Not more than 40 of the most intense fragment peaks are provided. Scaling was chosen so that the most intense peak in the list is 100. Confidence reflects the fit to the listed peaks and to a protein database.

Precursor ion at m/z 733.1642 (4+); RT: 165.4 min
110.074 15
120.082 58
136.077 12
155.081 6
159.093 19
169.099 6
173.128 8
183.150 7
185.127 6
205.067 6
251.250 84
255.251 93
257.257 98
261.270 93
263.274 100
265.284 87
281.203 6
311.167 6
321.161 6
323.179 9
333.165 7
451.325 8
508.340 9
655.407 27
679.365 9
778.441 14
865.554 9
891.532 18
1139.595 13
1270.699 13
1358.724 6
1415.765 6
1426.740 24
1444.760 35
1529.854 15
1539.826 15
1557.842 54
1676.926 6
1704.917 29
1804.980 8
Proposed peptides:
- (tmtpro)-DK(tmtpro)ETGMSSLFVFNPIFGK(tmtpro) (99%)
Formula: C117[13C]21H216N24[15N]6O36S | Theoretical neutral mass: 2928.6241 Da | Bonds covered: 9 of 17 | Observed mass: 2928.628 Da | Order not shown by the fragments: D1-M6, V11-N13, P14-I15
Peak annotations: y1 at 451.325 | y2 at 508.340 | y3 at 655.407 | y5 at 865.554 | b6 at 1270.699 | b7²⁺ at 679.365 | b8 at 1444.760 | b9 at 1557.842 | b10 at 1704.917 | y11-NH3²⁺ at 778.441 | b8-H2O at 1426.740 | b9-H2O at 1539.826 | a9 at 1529.854 | a10 at 1676.926 | F immonium at 120.082

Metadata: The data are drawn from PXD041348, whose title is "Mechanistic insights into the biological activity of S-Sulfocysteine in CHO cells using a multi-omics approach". The sample derives from Cricetulus griseus. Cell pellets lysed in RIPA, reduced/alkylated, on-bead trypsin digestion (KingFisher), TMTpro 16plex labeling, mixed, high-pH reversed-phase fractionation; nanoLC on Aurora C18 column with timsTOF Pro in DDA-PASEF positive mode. enzyme=trypsin. MS instrument: timsTOF Pro.